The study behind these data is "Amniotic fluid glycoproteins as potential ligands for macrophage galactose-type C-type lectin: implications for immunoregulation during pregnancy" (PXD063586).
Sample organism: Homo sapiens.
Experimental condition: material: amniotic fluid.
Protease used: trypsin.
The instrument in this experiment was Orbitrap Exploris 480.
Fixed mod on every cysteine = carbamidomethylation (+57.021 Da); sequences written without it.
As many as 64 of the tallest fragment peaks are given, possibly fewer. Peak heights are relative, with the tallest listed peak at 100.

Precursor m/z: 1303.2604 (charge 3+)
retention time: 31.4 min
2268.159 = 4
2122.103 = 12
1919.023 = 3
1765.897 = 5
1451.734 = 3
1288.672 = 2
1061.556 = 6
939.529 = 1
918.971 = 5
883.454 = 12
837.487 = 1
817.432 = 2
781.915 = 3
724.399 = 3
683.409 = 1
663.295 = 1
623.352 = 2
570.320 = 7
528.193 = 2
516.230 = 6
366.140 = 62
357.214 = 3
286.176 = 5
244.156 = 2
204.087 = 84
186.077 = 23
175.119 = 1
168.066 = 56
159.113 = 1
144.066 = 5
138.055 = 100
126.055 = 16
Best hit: SVVAPATDGGLNLTSTFLR carrying about 1988 Da of N-glycan of unsettled composition, taking the precursor as the M+1 isotope peak
ID confidence: 0.90
Observed mass: 3906.759 Da
Assignments: HexNAc fragment oxonium (138.055), HexNAc fragment oxonium (144.066), a2 (159.113), HexNAc-2H2O oxonium (168.066), y1 (175.119), HexNAc-H2O oxonium (186.077), HexNAc oxonium (204.087), b3 (286.176), b4 (357.214), HexHexNAc oxonium (366.140), Hex2HexNAc oxonium (528.193), y5 (623.352), y6 (724.399), y15++ (781.915), y16++ (817.432), y7 (837.487), Y1++ (1061.556), Y0 (1919.023), Y1 (2122.103)